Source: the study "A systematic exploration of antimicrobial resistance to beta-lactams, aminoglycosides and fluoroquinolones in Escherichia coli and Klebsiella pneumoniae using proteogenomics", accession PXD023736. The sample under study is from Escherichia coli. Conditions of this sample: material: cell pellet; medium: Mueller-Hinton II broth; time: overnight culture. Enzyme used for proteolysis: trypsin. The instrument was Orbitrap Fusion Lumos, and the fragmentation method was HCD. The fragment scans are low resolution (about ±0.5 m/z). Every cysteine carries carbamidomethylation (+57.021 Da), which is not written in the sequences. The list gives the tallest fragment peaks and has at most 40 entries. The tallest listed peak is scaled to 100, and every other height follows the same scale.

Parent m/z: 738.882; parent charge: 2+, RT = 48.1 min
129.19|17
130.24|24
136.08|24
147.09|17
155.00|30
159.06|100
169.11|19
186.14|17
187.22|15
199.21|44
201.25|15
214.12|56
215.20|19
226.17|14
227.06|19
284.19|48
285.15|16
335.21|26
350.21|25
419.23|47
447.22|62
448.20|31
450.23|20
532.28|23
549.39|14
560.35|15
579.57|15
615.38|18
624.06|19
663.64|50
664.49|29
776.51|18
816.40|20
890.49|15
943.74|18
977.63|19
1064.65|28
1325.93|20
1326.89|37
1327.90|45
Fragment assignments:
| m/z | ion |
|---|---|
| 147.09 | y1 |
| 335.21 | y3 |
| 450.23 | y4 |
| 549.39 | y5 |
| 663.64 | y6 |
| 776.51 | y7 |
| 890.49 | y8 |
| 977.63 | y9 |
| 1064.65 | y10 |
| 227.06 | b2 |
| 129.19 | y1-H2O |
| 130.24 | y1-NH3 |
| 532.28 | y5-NH3 |
| 199.21 | a2 |
| 159.06 | immonium W |
Assignment: LLWSSNLNVDGMK
Conf.: 0.99
Modified residues: none | Elemental formula: C65H105N17O20S | Intensity explained: 39% | Source protein: D-alanyl-D-alanine carboxypeptidase DacC (dacC, P08506) | Residues: 223-235 | Protein's organism: Escherichia coli